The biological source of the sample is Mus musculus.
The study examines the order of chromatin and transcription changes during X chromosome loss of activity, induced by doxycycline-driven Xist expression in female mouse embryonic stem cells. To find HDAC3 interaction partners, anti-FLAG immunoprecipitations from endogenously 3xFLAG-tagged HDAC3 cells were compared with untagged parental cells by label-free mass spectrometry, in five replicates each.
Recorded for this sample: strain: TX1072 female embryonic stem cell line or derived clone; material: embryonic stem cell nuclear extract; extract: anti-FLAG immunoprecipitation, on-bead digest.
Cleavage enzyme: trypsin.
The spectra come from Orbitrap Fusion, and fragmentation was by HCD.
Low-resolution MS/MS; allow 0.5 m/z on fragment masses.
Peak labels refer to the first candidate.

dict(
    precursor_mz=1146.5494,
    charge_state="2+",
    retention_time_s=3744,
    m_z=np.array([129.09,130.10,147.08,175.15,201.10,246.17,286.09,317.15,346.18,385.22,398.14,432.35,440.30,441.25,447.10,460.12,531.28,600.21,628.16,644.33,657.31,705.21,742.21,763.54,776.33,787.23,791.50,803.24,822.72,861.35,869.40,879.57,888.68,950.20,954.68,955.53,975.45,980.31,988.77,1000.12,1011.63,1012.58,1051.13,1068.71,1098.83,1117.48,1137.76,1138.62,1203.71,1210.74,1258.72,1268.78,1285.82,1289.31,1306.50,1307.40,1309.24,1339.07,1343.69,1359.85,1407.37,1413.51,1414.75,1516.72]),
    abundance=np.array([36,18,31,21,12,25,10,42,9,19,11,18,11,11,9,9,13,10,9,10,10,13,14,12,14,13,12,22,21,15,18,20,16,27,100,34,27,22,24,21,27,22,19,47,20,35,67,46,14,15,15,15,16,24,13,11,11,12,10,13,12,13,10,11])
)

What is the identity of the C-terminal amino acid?
Lysine (K).

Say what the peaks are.
954.68 y19²⁺, 1137.76 parent-H2O²⁺, 1068.71 y21²⁺, 317.15 y3, 129.09 a2, 147.08 y1, 246.17 y2, 385.22 b4, 432.35 y4, 869.40 b9-H2O, 861.35 y9-H2O, 776.33 y8, 705.21 y7, 1516.72 b15

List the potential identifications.
- GVIDMGNSLIERGACAGSEDAVK (0.99)

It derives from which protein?
Spectrin alpha chain, non-erythrocytic 1 (Sptan1, P16546), residues 1608 to 1630.

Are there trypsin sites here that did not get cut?
Count: 1. Location: after R12.

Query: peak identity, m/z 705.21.
Peak at m/z 705.21, assigned y7: the last 7 residues (GSEDAVK), charge 1+.

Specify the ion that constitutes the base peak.
The peak at m/z 954.68 is y19²⁺: the last 19 residues (MGNSLIERGACAGSEDAVK), charge 2+.